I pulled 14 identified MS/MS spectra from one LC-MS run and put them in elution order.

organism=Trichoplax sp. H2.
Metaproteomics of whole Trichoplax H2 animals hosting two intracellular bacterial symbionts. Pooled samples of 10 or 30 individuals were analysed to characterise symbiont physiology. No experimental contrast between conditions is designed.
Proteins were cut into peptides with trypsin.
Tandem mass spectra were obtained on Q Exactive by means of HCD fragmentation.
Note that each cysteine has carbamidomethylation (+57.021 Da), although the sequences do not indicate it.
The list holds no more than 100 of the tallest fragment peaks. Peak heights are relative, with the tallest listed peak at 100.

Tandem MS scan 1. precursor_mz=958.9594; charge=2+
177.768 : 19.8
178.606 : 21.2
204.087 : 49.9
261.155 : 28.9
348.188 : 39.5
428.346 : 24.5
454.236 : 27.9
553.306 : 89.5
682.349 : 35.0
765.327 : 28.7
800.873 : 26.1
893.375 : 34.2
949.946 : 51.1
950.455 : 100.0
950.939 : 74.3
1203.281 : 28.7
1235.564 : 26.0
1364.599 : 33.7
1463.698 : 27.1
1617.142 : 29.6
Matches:
1. KTSHVEQTIQCQESNK | 0.99
Modified residues: only the fixed ones | Calculated monoisotopic mass: 1915.9058 Da
Annotation: 261.155 = y2, 348.188 = y3, 454.236 = b4, 553.306 = b5, 682.349 = b6, 765.327 = y6, 800.873 = y13^2, 893.375 = y7, 949.946 = parent-18^2, 950.455 = parent-17^2, 1235.564 = y10, 1364.599 = y11, 1463.698 = y12

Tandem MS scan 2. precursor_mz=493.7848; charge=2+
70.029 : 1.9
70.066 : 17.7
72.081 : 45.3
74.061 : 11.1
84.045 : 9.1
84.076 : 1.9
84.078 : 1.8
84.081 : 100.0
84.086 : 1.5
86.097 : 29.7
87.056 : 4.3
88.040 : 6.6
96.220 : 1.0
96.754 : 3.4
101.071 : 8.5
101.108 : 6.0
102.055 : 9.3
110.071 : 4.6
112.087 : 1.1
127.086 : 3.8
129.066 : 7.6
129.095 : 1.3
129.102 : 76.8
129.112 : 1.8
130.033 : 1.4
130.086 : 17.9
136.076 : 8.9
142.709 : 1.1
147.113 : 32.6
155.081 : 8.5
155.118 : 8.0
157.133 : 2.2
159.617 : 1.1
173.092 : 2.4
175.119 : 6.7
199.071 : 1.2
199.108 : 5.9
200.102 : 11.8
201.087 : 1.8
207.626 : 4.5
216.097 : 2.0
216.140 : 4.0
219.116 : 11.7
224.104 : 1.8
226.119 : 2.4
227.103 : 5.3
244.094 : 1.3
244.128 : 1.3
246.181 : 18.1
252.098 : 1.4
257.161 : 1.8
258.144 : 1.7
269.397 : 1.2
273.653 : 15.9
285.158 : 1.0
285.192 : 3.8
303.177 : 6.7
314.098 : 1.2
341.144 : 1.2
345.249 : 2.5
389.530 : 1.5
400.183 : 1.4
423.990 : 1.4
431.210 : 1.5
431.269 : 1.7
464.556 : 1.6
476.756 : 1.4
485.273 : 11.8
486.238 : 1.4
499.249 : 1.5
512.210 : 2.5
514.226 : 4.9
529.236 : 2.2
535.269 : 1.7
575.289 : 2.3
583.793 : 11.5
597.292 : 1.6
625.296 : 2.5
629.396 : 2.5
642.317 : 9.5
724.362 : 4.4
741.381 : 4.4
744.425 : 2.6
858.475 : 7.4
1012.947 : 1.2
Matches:
1. KNDGNIVVK | 0.99
Modified residues: none | Calculated monoisotopic mass: 985.5556 Da
Annotation: 72.081 = imm V, 84.081 = imm K-17, 86.097 = imm L/I, 87.056 = imm N, 88.040 = imm D, 101.108 = a1, 129.102 = y1-18, 130.086 = y1-17, 147.113 = y1, 226.119 = b2-17, 246.181 = y2, 285.158 = internal-GNI, 341.144 = b3-17, 345.249 = y3, 400.183 = internal-DGNI, 485.273 = parent-17^2, 512.210 = b5-17, 529.236 = b5, 625.296 = b6-17, 629.396 = y6, 642.317 = b6, 724.362 = b7-17, 741.381 = b7, 744.425 = y7

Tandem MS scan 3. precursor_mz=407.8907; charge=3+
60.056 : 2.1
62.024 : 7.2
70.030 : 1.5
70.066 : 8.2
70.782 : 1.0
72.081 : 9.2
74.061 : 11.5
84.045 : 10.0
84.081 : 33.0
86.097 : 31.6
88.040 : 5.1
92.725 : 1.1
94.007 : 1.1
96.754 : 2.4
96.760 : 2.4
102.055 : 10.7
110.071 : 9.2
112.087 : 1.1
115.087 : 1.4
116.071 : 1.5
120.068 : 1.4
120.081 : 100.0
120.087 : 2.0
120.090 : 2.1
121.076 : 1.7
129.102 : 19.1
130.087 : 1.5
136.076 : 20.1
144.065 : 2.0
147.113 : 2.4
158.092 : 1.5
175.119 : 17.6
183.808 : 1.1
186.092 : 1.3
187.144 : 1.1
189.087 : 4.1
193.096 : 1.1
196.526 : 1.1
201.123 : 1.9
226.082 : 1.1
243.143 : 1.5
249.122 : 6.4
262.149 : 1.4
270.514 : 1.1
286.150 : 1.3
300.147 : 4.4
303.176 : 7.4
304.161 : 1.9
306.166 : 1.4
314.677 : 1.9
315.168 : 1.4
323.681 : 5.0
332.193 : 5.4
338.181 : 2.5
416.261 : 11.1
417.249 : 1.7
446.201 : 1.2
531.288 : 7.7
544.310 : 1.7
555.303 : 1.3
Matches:
1. KKADTFDIQR | 0.99
Modified residues: none | Calculated monoisotopic mass: 1220.6513 Da
Annotation: 74.061 = imm T, 84.045 = imm Q-17, 84.081 = imm K-17, 86.097 = imm L/I, 88.040 = imm D, 112.087 = imm R-17, 120.081 = imm F, 129.102 = b2^2, 158.092 = y1-17, 175.119 = y1, 249.122 = internal-TF, 286.150 = y2-17, 303.176 = y2, 315.168 = internal-KAD, 416.261 = y3, 531.288 = y4, 544.310 = b5

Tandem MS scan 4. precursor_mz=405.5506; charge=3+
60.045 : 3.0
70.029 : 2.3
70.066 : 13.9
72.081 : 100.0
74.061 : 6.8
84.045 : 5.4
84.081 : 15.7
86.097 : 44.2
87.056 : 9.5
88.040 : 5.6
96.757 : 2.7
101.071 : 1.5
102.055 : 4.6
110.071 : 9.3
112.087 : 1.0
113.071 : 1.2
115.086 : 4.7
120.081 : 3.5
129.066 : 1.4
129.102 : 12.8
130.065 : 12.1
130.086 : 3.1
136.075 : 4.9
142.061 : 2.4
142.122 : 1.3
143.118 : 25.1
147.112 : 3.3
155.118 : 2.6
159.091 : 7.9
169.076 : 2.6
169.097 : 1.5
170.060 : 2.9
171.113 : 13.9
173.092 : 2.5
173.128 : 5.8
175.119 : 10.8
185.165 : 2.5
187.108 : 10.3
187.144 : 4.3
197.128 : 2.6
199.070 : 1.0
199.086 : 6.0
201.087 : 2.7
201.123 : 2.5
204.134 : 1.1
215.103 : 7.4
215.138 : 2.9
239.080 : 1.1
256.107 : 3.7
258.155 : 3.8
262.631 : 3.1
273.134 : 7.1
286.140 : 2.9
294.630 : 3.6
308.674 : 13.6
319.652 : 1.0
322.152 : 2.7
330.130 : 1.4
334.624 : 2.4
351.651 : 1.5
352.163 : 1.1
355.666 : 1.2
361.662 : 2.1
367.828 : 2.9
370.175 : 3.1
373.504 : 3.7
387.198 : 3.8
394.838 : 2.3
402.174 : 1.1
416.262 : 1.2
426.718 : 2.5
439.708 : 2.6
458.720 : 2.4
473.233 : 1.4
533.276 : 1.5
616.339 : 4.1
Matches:
1. VAVDVDPESKR | 0.90
Modified residues: none | Calculated monoisotopic mass: 1213.6303 Da
Annotation: 60.045 = imm S, 70.066 = imm P, 72.081 = imm V, 84.045 = imm E-18, 84.081 = imm K-17, 88.040 = imm D, 102.055 = imm E, 112.087 = imm R-17, 143.118 = a2, 171.113 = b2, 175.119 = y1, 286.140 = internal-AVD, 308.674 = y5^2, 330.130 = internal-DVD, 473.233 = y8^2, 616.339 = y5

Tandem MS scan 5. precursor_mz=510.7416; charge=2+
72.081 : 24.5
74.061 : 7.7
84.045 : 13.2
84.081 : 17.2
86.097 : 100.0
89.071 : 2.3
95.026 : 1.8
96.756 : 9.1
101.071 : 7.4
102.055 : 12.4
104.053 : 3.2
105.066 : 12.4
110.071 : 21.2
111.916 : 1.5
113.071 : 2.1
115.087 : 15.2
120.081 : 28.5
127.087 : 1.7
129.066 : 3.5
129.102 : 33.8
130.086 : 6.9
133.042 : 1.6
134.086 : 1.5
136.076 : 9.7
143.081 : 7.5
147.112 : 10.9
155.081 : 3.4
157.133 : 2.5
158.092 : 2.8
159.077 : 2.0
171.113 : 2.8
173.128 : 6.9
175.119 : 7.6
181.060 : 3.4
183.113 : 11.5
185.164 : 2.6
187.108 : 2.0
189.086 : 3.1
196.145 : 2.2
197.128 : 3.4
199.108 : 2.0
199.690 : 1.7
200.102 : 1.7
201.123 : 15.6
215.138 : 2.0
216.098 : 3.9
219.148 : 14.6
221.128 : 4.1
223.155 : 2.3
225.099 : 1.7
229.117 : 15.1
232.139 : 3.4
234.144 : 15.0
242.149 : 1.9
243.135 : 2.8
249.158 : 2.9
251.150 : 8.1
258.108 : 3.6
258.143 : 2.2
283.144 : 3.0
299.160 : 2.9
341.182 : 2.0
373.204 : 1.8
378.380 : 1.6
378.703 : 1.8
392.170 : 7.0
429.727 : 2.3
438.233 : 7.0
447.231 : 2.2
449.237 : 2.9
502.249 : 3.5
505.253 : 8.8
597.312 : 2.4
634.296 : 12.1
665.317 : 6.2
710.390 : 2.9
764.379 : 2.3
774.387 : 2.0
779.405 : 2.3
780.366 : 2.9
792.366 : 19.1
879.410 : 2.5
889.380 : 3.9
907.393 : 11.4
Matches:
1. LDGTELCGR | 0.99
Modified residues: only the fixed ones | Calculated monoisotopic mass: 1019.4706 Da
Annotation: 74.061 = imm T, 84.045 = imm E-18, 86.097 = imm L/I, 102.055 = imm E, 133.042 = imm C(cam), 158.092 = y1-17, 175.119 = y1, 201.123 = a2, 229.117 = b2, 232.139 = y2, 258.143 = a3, 392.170 = y3, 505.253 = y4, 634.296 = y5, 792.366 = y7, 889.380 = y8-18, 907.393 = y8

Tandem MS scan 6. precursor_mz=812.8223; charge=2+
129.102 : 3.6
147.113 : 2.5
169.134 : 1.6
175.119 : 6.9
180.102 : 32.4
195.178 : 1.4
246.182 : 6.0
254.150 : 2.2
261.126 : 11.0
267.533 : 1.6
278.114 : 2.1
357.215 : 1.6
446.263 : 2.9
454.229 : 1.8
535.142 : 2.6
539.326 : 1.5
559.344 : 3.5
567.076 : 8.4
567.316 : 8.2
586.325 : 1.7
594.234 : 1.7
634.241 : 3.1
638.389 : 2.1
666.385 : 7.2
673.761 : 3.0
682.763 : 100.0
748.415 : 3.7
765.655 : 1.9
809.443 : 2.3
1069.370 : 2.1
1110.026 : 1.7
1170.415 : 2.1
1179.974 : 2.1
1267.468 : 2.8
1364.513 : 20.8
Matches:
1. IM(ox)PPTADECGSCDR | 0.90
Modified residues: oxidation on M2 | Calculated monoisotopic mass: 1623.6327 Da
Annotation: 175.119 = y1, 261.126 = b2, 594.234 = y5, 634.241 = y11^2, 673.761 = y12-18^2, 682.763 = y12^2, 1069.370 = y9, 1170.415 = y10, 1267.468 = y11, 1364.513 = y12

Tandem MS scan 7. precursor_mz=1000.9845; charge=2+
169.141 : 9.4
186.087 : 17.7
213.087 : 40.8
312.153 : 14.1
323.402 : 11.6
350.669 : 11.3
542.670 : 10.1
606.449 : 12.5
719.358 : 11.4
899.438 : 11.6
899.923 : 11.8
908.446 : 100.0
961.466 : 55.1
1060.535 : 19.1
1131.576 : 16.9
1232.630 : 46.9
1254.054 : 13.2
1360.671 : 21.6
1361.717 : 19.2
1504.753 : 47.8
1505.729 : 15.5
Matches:
1. ANPDVGSGATAVNQSQESIR | 0.90
Modified residues: none | Calculated monoisotopic mass: 1999.9559 Da
Annotation: 186.087 = b2, 213.087 = internal-PD, 312.153 = internal-PDV, 719.358 = y6, 899.438 = y18-18^2, 899.923 = y18-17^2, 908.446 = y18^2, 961.466 = y8, 1060.535 = y9, 1131.576 = y10, 1232.630 = y11, 1360.671 = y13, 1504.753 = y15

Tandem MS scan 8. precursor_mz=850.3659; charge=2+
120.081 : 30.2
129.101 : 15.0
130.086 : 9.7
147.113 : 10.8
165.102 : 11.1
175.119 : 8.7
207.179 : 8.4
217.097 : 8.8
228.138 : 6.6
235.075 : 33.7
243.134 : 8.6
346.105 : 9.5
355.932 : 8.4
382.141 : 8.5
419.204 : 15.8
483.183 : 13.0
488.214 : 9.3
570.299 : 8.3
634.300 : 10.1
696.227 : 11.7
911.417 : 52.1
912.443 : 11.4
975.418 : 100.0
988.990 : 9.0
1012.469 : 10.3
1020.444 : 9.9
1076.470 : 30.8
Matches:
1. LEM(ox)SFTPEDGSAPM(ox)R | 0.90
Modified residues: oxidation on M3 and oxidation on M14 | Calculated monoisotopic mass: 1698.7229 Da
Annotation: 120.081 = imm F, 175.119 = y1, 235.075 = internal-M(ox)S, 243.134 = b2, 382.141 = internal-M(ox)SF, 419.204 = y3, 488.214 = y9^2, 570.299 = y6-64, 634.300 = y6, 911.417 = y9-64, 975.418 = y9, 1012.469 = y10-64, 1076.470 = y10

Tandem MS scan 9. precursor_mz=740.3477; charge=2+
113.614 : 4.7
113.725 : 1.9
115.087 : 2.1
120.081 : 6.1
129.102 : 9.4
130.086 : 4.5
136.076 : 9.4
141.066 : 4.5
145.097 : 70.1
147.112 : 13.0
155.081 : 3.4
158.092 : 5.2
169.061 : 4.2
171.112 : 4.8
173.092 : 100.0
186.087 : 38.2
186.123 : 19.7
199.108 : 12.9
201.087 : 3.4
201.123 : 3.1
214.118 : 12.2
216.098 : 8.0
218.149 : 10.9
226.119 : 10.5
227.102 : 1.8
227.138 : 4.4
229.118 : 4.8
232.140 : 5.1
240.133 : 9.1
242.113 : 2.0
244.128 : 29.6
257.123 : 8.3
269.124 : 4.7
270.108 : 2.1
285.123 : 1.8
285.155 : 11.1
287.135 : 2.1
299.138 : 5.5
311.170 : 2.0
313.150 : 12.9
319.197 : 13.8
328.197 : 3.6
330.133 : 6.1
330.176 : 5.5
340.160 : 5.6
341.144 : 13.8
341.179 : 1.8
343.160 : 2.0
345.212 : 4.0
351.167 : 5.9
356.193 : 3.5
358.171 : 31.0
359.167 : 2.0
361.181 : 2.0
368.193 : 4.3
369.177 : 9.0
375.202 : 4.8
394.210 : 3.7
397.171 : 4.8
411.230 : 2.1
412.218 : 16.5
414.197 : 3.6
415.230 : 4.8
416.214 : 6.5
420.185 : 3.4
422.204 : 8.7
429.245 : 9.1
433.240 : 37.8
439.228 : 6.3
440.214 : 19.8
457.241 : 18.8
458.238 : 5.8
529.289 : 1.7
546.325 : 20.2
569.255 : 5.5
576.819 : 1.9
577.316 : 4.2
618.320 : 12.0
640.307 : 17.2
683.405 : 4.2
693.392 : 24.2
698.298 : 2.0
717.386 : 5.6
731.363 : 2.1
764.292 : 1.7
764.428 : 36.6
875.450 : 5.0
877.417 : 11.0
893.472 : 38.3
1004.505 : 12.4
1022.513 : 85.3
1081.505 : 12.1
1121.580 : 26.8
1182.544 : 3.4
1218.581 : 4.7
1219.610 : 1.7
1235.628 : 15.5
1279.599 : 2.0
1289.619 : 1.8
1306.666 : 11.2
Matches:
1. EAPTGFCVGSIEGR | 0.99
Modified residues: only the fixed ones | Calculated monoisotopic mass: 1478.6824 Da
Annotation: 120.081 = imm F, 158.092 = y1-17, 173.092 = a2, 201.087 = b2, 232.140 = y2, 361.181 = y3, 457.241 = y4-17, 618.320 = y6, 640.307 = y12^2, 717.386 = y7, 877.417 = y8, 1081.505 = y10, 1182.544 = y11, 1279.599 = y12
Probable co-eluting peptide: TAANVEEAFINTAK, charge 2, m/z 739.88; its peaks: 147.112 = y1, 218.149 = y2, 244.128 = b3, 319.197 = y3, 358.171 = b4, 433.240 = y4, 546.325 = y5, 693.392 = y6, 764.428 = y7, 893.472 = y8, 1022.513 = y9, 1121.580 = y10, 1235.628 = y11, 1306.666 = y12

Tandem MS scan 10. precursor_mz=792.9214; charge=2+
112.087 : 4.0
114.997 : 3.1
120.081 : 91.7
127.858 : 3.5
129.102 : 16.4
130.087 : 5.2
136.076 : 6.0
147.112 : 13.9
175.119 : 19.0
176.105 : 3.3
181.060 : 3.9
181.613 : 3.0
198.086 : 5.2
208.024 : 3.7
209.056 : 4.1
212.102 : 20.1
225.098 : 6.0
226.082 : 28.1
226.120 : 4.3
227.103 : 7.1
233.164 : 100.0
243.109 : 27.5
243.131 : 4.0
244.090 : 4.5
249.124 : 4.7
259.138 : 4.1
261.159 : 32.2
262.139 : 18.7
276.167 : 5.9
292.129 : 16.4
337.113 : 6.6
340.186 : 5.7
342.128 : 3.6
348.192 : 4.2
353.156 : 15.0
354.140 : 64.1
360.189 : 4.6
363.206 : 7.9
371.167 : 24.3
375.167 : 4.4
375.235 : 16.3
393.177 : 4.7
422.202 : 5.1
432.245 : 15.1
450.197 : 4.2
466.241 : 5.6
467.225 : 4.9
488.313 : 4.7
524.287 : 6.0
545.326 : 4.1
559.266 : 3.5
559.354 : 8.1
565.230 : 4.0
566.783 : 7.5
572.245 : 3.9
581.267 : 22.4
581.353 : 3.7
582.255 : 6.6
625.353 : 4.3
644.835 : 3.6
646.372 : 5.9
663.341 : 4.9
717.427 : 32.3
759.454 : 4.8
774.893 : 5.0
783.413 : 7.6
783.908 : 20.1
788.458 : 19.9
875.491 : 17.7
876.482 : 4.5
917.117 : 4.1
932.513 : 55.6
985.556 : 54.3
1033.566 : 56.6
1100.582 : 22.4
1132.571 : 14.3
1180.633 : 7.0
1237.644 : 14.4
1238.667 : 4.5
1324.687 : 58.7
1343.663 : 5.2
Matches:
1. FISGFTGSAGTAIVTR | 0.99
Modified residues: none | Calculated monoisotopic mass: 1583.8308 Da
Annotation: 112.087 = imm R-17, 120.081 = imm F, 175.119 = y1, 233.164 = a2, 249.124 = internal-FT, 259.138 = y2-17, 261.159 = b2, 276.167 = y2, 292.129 = internal-SGF, 348.192 = b3, 375.235 = y3, 393.177 = internal-SGFT, 488.313 = y4, 559.354 = y5, 717.427 = y7, 783.908 = parent-18^2, 788.458 = y8, 875.491 = y9, 932.513 = y10, 1033.566 = y11, 1180.633 = y12, 1237.644 = y13, 1324.687 = y14
Probable co-eluting peptide: QNQLDPELTLAVDK, charge 2, m/z 792.42; its peaks: 147.112 = y1, 243.109 = b2, 262.139 = y2, 371.167 = b3, 432.245 = y4, 545.326 = y5, 646.372 = y6, 985.556 = y9, 1100.582 = y10

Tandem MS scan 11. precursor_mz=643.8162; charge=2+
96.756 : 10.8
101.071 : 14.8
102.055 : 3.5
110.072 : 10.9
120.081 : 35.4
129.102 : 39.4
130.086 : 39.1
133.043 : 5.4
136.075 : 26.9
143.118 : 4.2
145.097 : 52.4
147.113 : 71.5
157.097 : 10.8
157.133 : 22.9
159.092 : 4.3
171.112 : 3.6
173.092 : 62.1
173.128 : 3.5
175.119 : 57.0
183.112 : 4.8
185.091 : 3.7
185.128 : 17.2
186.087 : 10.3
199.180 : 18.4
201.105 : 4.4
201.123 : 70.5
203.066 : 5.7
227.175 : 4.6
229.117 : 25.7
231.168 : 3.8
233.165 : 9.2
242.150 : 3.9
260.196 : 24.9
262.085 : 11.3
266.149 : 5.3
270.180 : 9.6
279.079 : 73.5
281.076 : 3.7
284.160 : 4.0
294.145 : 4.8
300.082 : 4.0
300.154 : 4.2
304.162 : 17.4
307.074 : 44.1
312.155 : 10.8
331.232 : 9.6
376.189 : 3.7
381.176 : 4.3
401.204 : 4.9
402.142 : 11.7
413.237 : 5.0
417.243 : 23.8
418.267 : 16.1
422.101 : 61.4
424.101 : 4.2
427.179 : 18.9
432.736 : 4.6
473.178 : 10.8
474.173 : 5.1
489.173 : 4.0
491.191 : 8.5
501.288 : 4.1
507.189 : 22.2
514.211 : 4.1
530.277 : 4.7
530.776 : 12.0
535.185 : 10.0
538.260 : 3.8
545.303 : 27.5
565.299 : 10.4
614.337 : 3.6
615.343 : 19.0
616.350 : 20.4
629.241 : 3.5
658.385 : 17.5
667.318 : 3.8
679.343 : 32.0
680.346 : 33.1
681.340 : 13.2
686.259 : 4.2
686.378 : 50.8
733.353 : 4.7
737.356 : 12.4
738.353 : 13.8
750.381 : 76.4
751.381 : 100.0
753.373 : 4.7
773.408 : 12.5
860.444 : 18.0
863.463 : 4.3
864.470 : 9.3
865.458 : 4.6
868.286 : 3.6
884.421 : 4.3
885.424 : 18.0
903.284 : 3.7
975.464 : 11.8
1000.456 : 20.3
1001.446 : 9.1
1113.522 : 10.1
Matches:
1. (pyro)-QSIDSDIQLER | 0.90
Modified residues: cyclisation to pyroglutamate on the N-terminus | Calculated monoisotopic mass: 1285.6150 Da
Annotation: 101.071 = imm Q, 102.055 = imm E, 175.119 = y1, 284.160 = a3, 294.145 = b3-18, 304.162 = y2, 312.155 = b3, 417.243 = y3, 427.179 = b4, 514.211 = b5, 545.303 = y4, 629.241 = b6, 658.385 = y5, 773.408 = y6, 860.444 = y7, 975.464 = y8

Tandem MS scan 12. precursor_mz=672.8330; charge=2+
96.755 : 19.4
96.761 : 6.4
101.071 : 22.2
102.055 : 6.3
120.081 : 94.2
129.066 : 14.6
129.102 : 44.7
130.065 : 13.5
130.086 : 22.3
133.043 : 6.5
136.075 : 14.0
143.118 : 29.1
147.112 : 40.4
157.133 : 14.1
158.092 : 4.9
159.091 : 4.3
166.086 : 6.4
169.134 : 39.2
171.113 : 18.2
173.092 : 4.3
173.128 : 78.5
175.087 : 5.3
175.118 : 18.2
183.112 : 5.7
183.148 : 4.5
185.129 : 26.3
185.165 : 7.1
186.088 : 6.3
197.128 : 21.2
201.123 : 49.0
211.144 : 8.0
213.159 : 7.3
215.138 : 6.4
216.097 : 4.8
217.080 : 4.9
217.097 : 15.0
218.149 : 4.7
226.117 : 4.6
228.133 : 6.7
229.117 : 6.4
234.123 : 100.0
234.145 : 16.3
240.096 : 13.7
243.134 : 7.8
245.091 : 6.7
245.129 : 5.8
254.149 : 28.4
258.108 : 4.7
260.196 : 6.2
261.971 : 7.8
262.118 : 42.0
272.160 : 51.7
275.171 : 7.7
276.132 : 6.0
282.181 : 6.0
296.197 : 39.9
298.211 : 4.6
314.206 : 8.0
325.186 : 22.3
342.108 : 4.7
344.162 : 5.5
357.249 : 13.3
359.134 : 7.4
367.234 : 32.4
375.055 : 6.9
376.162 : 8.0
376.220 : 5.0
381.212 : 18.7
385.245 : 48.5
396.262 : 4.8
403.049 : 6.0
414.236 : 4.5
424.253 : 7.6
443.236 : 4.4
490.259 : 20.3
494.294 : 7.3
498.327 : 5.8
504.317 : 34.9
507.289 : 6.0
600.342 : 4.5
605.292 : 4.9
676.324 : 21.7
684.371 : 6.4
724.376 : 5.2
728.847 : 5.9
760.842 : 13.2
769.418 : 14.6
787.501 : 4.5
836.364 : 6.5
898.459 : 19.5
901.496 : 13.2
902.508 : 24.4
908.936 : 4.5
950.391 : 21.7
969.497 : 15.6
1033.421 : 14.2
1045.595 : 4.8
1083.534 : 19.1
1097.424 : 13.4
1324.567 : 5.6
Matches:
1. NFNAEFQLFSK | 0.99
Modified residues: none | Calculated monoisotopic mass: 1343.6510 Da
Annotation: 101.071 = imm Q, 102.055 = imm E, 120.081 = imm F, 129.102 = y1-18, 130.086 = y1-17, 147.112 = y1, 234.123 = a2, 234.145 = y2, 245.091 = b2-17, 262.118 = b2, 359.134 = b3-17, 376.162 = b3, 381.212 = y3, 494.294 = y4, 769.418 = y6, 898.459 = y7, 969.497 = y8, 1083.534 = y9
Probable co-eluting peptide: ISLALPVGAVM(ox)NCADNTGAK, charge 3, m/z 673.34; its peaks: 201.123 = b2, 218.149 = y2, 275.171 = y3, 314.206 = b3, 385.245 = b4, 490.259 = y5, 498.327 = b5, 676.324 = y7, 950.391 = y9, 1097.424 = y10

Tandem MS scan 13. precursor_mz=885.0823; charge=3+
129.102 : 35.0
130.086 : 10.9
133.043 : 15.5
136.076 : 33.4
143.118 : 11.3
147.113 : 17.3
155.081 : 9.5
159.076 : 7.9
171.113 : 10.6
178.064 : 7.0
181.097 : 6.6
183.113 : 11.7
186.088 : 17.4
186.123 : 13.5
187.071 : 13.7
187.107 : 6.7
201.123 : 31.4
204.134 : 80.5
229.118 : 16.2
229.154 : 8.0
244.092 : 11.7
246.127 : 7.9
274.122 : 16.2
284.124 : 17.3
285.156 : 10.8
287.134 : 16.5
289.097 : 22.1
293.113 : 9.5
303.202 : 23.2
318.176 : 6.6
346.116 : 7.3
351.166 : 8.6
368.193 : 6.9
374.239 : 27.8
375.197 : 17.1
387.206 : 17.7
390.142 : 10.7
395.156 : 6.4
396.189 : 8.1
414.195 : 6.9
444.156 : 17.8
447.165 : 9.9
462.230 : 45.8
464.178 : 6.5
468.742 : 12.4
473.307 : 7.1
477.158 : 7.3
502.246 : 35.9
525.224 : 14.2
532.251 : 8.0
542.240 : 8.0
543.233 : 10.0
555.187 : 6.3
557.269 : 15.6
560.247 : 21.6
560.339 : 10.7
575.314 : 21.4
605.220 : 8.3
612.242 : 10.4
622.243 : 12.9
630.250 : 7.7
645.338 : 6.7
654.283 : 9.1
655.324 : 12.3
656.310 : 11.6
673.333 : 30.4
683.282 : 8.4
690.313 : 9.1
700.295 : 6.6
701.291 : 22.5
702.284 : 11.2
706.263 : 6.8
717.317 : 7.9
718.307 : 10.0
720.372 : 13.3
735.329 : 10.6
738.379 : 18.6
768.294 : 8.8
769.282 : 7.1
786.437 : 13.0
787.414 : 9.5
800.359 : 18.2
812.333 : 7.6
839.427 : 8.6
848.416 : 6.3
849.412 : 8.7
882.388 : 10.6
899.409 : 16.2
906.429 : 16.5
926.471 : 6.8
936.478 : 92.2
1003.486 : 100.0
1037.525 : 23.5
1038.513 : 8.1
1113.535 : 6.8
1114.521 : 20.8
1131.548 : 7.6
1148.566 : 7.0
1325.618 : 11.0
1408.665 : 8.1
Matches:
1. EVANEGDALIAGGMCQTPTYLSGGNK | 0.98
Modified residues: only the fixed ones | Calculated monoisotopic mass: 2652.2160 Da
Annotation: 129.102 = y1-18, 130.086 = y1-17, 133.043 = imm C(cam), 136.076 = imm Y, 147.113 = y1, 186.088 = internal-AGG, 201.123 = a2, 229.118 = b2, 244.092 = internal-GDA, 285.156 = internal-VAN, 318.176 = y3, 375.197 = y4, 390.142 = internal-CQT, 396.189 = b4-18, 414.195 = b4, 462.230 = y5, 468.742 = y9^2, 477.158 = internal-GMCQ, 525.224 = b5-18, 575.314 = y6, 720.372 = y7-18, 738.379 = y7, 839.427 = y8, 882.388 = b9-17, 899.409 = b9, 936.478 = y9, 1037.525 = y10, 1148.566 = y11-17, 1325.618 = y12
Probable co-eluting peptide: TGQCLIIGTYENGIQPGECSVAVGK, charge 3, m/z 884.43; its peaks: 159.076 = b2, 204.134 = y2, 287.134 = b3, 303.202 = y3, 374.239 = y4, 447.165 = b4, 473.307 = y5, 560.247 = b5, 560.339 = y6, 673.333 = b6, 849.412 = y8, 906.429 = y9, 1003.486 = y10, 1131.548 = y11

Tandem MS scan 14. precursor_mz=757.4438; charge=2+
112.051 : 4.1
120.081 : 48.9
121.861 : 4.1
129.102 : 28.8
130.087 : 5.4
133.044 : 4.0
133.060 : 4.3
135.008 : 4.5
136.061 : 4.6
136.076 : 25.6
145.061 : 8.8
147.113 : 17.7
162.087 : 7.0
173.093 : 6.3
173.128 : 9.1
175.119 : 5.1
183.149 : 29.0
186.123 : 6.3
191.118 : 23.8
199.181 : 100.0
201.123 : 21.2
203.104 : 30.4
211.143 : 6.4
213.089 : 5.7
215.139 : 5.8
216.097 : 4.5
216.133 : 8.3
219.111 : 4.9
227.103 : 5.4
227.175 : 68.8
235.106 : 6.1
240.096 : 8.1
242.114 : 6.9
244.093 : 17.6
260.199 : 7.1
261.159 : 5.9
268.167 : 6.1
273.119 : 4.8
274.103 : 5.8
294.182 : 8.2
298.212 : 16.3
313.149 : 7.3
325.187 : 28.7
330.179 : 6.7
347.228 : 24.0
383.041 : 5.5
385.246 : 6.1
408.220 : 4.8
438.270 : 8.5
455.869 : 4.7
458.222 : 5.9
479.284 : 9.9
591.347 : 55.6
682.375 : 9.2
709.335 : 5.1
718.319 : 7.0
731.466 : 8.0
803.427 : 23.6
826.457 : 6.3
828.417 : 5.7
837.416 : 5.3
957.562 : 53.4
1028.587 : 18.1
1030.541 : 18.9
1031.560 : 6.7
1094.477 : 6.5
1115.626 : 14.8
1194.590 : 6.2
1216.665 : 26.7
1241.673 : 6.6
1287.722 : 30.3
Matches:
1. LIATSAPETGLLSKL | 0.99
Modified residues: none | Calculated monoisotopic mass: 1512.8763 Da
Annotation: 199.181 = a2, 227.175 = b2, 260.199 = y2, 298.212 = b3, 347.228 = y3, 385.246 = internal-TGLL, 479.284 = y9^2, 731.466 = y7, 957.562 = y9, 1028.587 = y10, 1115.626 = y11, 1216.665 = y12, 1287.722 = y13